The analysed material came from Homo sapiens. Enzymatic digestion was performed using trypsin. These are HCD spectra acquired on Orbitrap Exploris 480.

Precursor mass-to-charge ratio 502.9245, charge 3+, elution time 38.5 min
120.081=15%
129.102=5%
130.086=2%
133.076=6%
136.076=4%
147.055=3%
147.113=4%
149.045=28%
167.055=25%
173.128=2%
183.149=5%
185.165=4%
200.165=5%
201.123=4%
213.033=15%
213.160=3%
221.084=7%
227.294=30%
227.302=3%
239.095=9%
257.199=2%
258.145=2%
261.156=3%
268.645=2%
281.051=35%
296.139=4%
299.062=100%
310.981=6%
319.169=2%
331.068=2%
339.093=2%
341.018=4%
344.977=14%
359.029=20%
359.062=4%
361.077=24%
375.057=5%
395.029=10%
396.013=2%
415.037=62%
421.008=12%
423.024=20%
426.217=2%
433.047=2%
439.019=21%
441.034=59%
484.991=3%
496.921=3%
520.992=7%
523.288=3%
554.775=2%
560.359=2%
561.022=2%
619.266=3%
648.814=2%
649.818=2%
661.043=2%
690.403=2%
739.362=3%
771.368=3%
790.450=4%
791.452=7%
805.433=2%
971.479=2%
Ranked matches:
1. PISTHTVDFTFNK (highly likely, 90%)
Modifications: none | Formula: C69H103N17O21 | Monoisotopic mass: 1505.7514 Da | Bonds covered: 8 of 12 | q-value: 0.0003 | Protein's organism: Homo sapiens | Residues the ladder does not order: P1-I2, S3-T4, F9-F11
Peak identities: 147.113 y1; 261.156 y2; 771.368 y6; 971.479 y8; 554.775 y9^2; 648.814 y11^2; 268.645 b5^2; 319.169 b6^2; 426.217 b8^2; 129.102 y1-H2O; 130.086 y1-NH3; 183.149 a2; 496.921 prec-H2O^3; 120.081 imm. F